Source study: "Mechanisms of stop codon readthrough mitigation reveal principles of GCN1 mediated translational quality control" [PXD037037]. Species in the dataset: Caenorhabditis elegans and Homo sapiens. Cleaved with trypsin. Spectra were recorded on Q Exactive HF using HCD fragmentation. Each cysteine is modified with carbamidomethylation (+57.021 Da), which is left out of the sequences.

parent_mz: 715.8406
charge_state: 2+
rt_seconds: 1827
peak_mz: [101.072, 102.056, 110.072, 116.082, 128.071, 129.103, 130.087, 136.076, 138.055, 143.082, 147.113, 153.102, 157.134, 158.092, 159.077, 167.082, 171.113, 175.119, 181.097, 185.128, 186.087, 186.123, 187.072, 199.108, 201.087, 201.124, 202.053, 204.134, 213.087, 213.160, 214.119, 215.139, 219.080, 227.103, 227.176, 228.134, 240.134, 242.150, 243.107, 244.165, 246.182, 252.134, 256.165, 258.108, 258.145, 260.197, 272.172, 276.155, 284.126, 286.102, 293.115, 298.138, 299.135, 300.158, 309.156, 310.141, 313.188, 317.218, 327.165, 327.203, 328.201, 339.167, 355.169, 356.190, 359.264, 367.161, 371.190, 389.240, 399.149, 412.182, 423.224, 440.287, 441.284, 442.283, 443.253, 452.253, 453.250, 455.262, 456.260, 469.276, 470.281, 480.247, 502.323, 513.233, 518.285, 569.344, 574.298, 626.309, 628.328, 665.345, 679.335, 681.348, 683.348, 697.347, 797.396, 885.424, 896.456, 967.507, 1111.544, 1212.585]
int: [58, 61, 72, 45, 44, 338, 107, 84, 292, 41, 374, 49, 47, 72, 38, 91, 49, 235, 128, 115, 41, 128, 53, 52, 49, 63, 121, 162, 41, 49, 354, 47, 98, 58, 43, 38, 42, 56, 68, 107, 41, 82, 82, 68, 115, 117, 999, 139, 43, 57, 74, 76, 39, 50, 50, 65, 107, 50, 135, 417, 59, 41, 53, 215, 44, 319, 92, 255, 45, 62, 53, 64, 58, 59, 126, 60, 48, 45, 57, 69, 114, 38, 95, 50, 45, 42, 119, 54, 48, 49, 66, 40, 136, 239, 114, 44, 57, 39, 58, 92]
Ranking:
- AM(ox)TGSAVNPQADPR [very strong]
Chemical formula: C57H95N19O22S
Theoretical neutral mass: 1429.6620 Da
Precursor mass error: +3.3 ppm
Share of listed intensity explained: 20%
Bond coverage: 8 of 13
From protein: ER membrane protein complex subunit 3 (emc-3, Q9U1X6)
Residues: 202-215
Organism: Caenorhabditis elegans
Peptide ends: one end was not made by the enzyme
Order not fixed by the main ion series: A1-M2, G4-S5, P9-D12
Interpreted peaks:
- 175.119: y1
- 272.172: y2
- 683.348: y6
- 797.396: y7
- 896.456: y8
- 967.507: y9
- 1111.544: y11
- 1212.585: y12
- 219.080: b2
- 158.092: y1-NH3
- 665.345: y6-H2O
- 101.072: imm. Q